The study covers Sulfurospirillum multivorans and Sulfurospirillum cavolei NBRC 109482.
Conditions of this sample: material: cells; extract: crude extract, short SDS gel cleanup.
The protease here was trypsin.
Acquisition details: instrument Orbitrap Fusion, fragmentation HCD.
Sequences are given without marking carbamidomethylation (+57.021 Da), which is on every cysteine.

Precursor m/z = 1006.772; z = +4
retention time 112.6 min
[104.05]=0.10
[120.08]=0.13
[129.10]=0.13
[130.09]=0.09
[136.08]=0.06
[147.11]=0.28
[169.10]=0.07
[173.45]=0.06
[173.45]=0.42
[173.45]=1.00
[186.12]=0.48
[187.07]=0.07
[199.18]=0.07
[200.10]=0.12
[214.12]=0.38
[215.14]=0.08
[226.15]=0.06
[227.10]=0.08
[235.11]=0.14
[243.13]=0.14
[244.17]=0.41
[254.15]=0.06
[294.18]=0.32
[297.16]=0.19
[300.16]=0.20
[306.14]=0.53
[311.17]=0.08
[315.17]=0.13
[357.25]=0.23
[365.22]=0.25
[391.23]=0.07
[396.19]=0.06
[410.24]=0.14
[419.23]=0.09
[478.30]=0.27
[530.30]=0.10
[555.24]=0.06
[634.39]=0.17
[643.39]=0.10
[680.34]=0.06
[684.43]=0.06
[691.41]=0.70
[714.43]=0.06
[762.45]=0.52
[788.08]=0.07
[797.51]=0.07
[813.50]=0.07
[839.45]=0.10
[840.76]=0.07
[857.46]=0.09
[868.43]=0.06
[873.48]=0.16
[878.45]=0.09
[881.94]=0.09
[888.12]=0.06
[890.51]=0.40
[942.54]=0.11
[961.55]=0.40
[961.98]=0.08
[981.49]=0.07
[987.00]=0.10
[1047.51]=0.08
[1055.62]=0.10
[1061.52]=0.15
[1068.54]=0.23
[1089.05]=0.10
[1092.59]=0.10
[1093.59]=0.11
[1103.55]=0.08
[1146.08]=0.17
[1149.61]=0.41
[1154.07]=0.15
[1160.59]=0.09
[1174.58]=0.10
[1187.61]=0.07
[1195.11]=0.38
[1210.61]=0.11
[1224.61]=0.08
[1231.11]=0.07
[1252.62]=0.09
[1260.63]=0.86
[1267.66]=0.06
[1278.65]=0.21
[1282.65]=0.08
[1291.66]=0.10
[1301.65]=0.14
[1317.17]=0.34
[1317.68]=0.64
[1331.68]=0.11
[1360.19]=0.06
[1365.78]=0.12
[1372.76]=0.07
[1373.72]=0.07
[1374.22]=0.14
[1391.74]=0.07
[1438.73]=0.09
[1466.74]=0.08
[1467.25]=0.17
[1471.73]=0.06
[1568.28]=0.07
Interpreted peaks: y1 at 147.11; y2 at 294.18; y3 at 365.22; y4 at 478.30; y6 at 634.39; y7 at 691.41; y8 at 762.45; y9 at 890.51; y10 at 961.55; y11 at 1092.59; y12 at 1149.61; y13 at 1278.65; y14 at 1391.74; b2 at 214.12; b3 at 315.17; b11 at 1187.61; b13 at 1471.73; b16++ at 881.94; b18++ at 987.00; b19++ at 1068.54; b22++ at 1195.11; b23++ at 1260.63; b23+++ at 840.76; b24++ at 1317.17; b24+++ at 878.45; b25++ at 1373.72; b27++ at 1466.74; y1-H2O at 129.10; y1-NH3 at 130.09; y9-NH3 at 873.48; y28-H2O++ at 1438.73; b3-H2O at 297.16; b4-H2O at 410.24; a2 at 186.12; internal GE at 187.07; internal AQ at 200.10; internal TI at 215.14; internal LE at 243.13; internal PGV at 254.15; internal IGE at 300.16; immonium M at 104.05; immonium F at 120.08; immonium Y at 136.08; y11 isotope at 1093.59; b24++ isotope at 1317.68; b25++ isotope at 1374.22; b27++ isotope at 1467.25
Sequence: NVTIGEQIFQGHFPGHPIYPGVMILEGMAQAGGVLAFK
Match probability: 99%
Modifications: none
Theoretical neutral mass: 4023.0539 Da
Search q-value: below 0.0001
Protein match: 3-hydroxyacyl-[acyl-carrier-protein] dehydratase FabZ (fabZ, A0AA86AL06)
Protein positions: 37-74
Protein's organism: Sulfurospirillum multivorans
Residues the ladder does not order: N1-V2, I4-G11, H12-F13, P14-H16, P17-I18, P20-V22, G33-V34